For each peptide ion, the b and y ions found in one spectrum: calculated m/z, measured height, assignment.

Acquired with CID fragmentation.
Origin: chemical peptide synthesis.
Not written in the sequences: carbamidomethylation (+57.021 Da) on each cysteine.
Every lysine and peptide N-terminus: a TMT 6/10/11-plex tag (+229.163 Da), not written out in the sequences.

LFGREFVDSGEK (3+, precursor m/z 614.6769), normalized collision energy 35
343.254 5% <b1>
352.226 7% <b4++>
376.276 14% <y1>
416.748 6% <b5++>
490.323 10% <b2>
505.318 5% <y2>
539.816 6% <b7++>
547.344 2% <b3>
562.340 16% <y3>
597.329 100% <b8++>
640.845 4% <b9++>
648.343 4% <y9++>
649.372 85% <y4>
669.356 3% <b10++>
676.854 2% <y10++>
733.878 7% <b11++>
750.388 17% <y11++>
764.399 15% <y5>
863.467 3% <y6>
1010.536 2% <y7>
1078.625 1% <b7>
1139.578 2% <y8>
1193.652 3% <b8>

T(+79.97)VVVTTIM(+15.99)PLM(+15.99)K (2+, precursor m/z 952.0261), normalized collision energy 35
376.276 12% <y1>
411.184 28% <b1>
510.253 10% <b2>
523.311 8% <y2>
609.321 57% <b3>
636.395 2% <y3>
708.389 71% <b4>
733.448 74% <y4>
809.437 5% <b5>
880.483 100% <y5>
993.567 20% <y6>
1023.569 10% <b7>
1094.615 25% <y7>
1170.604 34% <b8>
1195.663 59% <y8>
1294.731 46% <y9>
1380.741 4% <b10>
1393.800 28% <y10>
1492.868 28% <y11>
1527.776 5% <b11>

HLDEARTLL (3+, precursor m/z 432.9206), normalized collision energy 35
132.102 5% <y1>
184.118 2% <b1++>
240.660 4% <b2++>
245.186 3% <y2>
298.174 59% <b3++>
346.234 3% <y3>
351.711 15% <y6++>
362.695 28% <b4++>
367.229 44% <b1>
398.214 7% <b5++>
409.224 2% <y7++>
465.766 6% <y8++>
476.264 5% <b6++>
480.313 7% <b2>
502.335 7% <y4>
526.788 6% <b7++>
573.372 19% <y5>
583.330 100% <b8++>
595.340 4% <b3>
702.414 25% <y6>
724.383 1% <b4>
817.441 12% <y7>

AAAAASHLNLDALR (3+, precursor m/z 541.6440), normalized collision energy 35
175.119 6% <y1>
288.203 3% <y2>
301.207 3% <b1>
351.201 2% <y6++>
359.240 37% <y3>
372.244 4% <b2>
405.227 94% <b7++>
407.743 1% <y7++>
443.282 6% <b3>
461.769 41% <b8++>
474.267 21% <y4>
476.272 29% <y8++>
514.319 19% <b4>
518.790 50% <b9++>
519.788 59% <y9++>
555.307 3% <y10++>
575.333 22% <b10++>
585.356 29% <b5>
587.351 25% <y5>
590.825 4% <y11++>
626.344 7% <y12++>
632.846 70% <b11++>
661.862 6% <y13++>
668.365 11% <b12++>
672.388 62% <b6>
701.394 100% <y6>
724.907 12% <b13++>
809.447 4% <b7>
814.478 59% <y7>
951.537 3% <y8>
1038.569 1% <y9>

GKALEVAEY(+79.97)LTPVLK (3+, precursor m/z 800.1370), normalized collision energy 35
343.244 3% <y4++>
358.247 1% <b3++>
376.276 20% <y1>
393.768 1% <y5++>
414.789 4% <b4++>
479.310 17% <b5++>
489.360 15% <y2>
528.845 24% <b6++>
564.363 23% <b7++>
571.825 2% <y7++>
588.428 4% <y3>
628.884 28% <b8++>
636.346 1% <y8++>
644.450 2% <b2>
671.865 3% <y9++>
685.481 100% <y4>
715.487 5% <b3>
721.399 3% <y10++>
750.399 57% <b9++>
786.529 24% <y5>
806.941 21% <b10++>
828.571 3% <b4>
842.462 1% <y12++>
857.465 42% <b11++>
877.981 1% <y13++>
899.613 6% <y6>
905.991 2% <b12++>
955.526 7% <b13++>
957.613 5% <b5>
1012.068 4% <b14++>
1056.682 6% <b6>
1127.719 5% <b7>
1142.642 4% <y7>
1256.761 2% <b8>
1271.685 1% <y8>
1342.722 4% <y9>
1441.791 2% <y10>